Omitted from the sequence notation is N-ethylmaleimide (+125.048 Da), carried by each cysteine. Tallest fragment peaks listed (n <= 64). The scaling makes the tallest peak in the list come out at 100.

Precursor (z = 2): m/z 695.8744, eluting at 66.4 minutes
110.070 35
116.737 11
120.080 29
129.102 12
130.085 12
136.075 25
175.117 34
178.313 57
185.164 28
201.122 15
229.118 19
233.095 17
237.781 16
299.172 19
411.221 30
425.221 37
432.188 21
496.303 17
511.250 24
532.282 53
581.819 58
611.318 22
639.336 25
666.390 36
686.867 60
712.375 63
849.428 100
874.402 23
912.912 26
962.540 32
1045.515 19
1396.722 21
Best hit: LDVTLHTDAIHR - firm
Elemental formula: C60H99N19O19
Intensity explained: 57%
Bonds covered: 8 of 11
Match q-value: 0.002
Neutral mass: 1389.734 Da
Specificity: one end was not made by the enzyme
Peak labels:
175.117,y1
496.303,y4
611.318,y5
712.375,y6
849.428,y7
425.221,y7^2+
532.282,y9^2+
581.819,y10^2+
639.336,y11^2+
229.118,b2
411.221,b4-H2O
201.122,a2
686.867,p-H2O^2+
110.070,immonium H

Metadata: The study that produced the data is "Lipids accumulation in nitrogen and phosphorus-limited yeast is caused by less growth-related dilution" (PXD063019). Species listed for the study: Yarrowia lipolytica and Rhodotorula toruloides. Sample details: strain: IFO0880; material: cells; method: label-free data-dependent acquisition, Orbitrap Fusion Lumos. The protease here was trypsin. Fragmentation was done with HCD.